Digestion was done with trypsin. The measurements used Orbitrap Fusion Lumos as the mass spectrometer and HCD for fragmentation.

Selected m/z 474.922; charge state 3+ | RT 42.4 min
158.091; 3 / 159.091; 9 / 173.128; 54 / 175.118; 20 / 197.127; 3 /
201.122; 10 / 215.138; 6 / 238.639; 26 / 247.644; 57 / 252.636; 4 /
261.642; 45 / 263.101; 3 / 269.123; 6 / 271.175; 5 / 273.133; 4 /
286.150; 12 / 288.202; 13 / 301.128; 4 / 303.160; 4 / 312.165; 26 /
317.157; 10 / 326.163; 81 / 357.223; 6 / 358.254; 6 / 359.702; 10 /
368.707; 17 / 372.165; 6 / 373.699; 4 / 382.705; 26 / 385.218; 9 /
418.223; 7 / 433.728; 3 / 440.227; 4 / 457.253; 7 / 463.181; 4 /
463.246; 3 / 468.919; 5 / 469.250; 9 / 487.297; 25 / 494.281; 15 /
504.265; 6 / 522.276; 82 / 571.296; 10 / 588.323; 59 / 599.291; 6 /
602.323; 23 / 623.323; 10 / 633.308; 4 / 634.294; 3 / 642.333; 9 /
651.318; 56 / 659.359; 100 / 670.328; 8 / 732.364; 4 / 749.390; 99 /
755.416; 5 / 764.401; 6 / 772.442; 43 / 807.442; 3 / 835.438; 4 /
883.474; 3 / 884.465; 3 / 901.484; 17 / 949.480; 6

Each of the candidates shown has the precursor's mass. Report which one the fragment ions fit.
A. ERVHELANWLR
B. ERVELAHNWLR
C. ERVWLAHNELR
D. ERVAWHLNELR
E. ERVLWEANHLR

A, sequence ERVHELANWLR. How many b and y ions does each candidate match? 17 for A, 8 for B, 6 for C, 5 for D and 5 for E.

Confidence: high
What each peak is:
mz,ion
175.12,y1 +R
288.20,y2 +L
588.32,y4 +NW
659.36,y5 +A
772.44,y6 +L
901.48,y7 +E
286.15,b2 +ER
385.22,b3 +V
522.28,b4 +H
261.64,b4++
651.32,b5 +E
326.16,b5++
764.40,b6 +L
382.71,b6++
835.44,b7 +A
418.22,b7++
949.48,b8 +N
158.09,y1-NH3
271.18,y2-NH3
457.25,y3-NH3
571.30,y4-NH3
642.33,y5-NH3
755.42,y6-NH3
883.47,y7-H2O
884.47,y7-NH3
269.12,b2-NH3
504.27,b4-H2O
252.64,b4-H2O++
633.31,b5-H2O
634.29,b5-NH3
317.16,b5-H2O++
373.70,b6-H2O++
357.22,a3
494.28,a4
623.32,a5
807.44,a7
468.92,parent-H2O+++
469.25,parent-NH3+++
273.13,internal-NW-CO
301.13,internal-NW
372.17,internal-ANW
159.09,imm W